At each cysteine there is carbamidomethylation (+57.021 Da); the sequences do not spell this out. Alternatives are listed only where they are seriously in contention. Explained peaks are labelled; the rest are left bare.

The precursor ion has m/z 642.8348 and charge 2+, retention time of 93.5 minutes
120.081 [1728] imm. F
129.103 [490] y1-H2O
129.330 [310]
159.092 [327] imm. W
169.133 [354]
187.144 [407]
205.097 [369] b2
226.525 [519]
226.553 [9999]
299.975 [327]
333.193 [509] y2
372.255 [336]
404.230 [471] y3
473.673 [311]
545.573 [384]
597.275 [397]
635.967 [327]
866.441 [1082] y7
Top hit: FGTIDSFLAWK
Confidence: 90%
Precursor error: +0.0 ppm | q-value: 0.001 | From protein: ATP:glycerol 3-phosphotransferase (glpK, A0A172T1C2) | Residues: 157-167 | Neutral mass: 1283.655 Da

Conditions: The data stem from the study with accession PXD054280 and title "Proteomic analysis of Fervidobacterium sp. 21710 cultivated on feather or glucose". Recorded for this sample: organism: Fervidobacterium sp; strain: DSM 21710; genome: CP126500. The digestion used trypsin. Mass spectrometer: Orbitrap Exploris 480.